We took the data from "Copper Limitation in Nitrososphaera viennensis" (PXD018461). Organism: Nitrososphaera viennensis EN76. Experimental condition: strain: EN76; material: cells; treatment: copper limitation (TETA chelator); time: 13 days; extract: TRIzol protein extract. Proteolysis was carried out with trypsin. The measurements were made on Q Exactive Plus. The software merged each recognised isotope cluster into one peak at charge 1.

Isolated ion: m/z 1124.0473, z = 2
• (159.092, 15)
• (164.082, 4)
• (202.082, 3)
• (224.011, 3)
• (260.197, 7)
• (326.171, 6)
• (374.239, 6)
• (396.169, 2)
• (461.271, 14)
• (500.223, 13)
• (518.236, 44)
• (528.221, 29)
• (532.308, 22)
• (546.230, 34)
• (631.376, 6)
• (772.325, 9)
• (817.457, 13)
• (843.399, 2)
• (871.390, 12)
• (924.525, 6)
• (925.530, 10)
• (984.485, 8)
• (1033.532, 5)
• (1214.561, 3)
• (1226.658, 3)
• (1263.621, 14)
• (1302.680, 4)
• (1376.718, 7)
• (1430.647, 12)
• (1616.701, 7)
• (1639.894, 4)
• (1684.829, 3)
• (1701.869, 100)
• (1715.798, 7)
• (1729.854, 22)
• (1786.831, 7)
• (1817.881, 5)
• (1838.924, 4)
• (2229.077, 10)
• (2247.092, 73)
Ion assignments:
- y2 +LK, 260.197
- y3 +N, 374.239
- y4 +S, 461.271
- y5 +A, 532.308
- y6 +V, 631.376
- y7 +W, 817.457
- y9 +TD, 1033.532
- y11 +TE, 1263.621
- y12 +L, 1376.718
- y15 +PEV, 1701.869
- y16 +H, 1838.924
- b5, 546.230
- b7 +PE, 772.325
- b8 +V, 871.390
- b9 +L, 984.485
- b11 +TE, 1214.561
- b13 +TD, 1430.647
- b15 +WV, 1715.798
- b16 +A, 1786.831
- y15-NH3, 1684.829
- b5-H2O, 528.221
- a5, 518.236
- a8, 843.399
- prec, 2247.092
- int SN, 202.082
- int PEV, 326.171
- imm. W, 159.092
Candidate: ASYSHPEVLTETDWVASNLK
Confidence in the match: very high
Could also be: -
Modifications: none; Theoretical neutral mass: 2246.0855 Da; Error: -2.4 ppm; Bonds covered: 12 of 19; Source protein: Sulfurtransferase (NVIE_000340, A0A060HM05); Species: Nitrososphaera viennensis; Cleavage: one end was not made by the enzyme; Residues the ladder does not order: A1-S4, P6-E7, T10-E11, T12-D13, L19-K20